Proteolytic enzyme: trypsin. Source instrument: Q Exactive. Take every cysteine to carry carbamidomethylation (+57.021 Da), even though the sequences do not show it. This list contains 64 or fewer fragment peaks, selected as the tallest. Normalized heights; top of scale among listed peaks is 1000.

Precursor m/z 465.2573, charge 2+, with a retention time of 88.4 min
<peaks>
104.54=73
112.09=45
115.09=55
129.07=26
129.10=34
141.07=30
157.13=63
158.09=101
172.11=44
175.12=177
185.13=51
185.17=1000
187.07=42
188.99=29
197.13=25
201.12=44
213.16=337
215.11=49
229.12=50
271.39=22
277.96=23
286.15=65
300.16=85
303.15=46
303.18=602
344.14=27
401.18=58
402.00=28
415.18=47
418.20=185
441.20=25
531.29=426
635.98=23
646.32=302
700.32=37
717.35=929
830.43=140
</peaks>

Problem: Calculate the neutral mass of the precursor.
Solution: That works out to 928.500 Da: (m/z − 1.00728) × 2.

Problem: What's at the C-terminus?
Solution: Arginine (R)

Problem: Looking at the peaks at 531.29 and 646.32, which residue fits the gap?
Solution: Gap: 115.03 | Match: aspartate (D) | Residue mass: 115.03

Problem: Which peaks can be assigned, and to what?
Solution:
175.12: y1+
303.18: y3+
531.29: y5+
646.32: y6+
717.35: y7+
830.43: y8+
213.16: b2+
158.09: y1-NH3+
215.11: y2-NH3+
286.15: y3-NH3+
401.18: y4-NH3+
700.32: y7-NH3+
185.17: a2+
129.07: internal AG
157.13: internal LA-CO
185.13: internal LA
187.07: internal AD
201.12: internal DL-CO
229.12: internal DL
300.16: internal LAD
344.14: internal DLD
415.18: internal ADLD
112.09: imm. R-NH3

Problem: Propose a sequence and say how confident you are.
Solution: VLADLDAGR [0.99]

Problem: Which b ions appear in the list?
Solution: b2.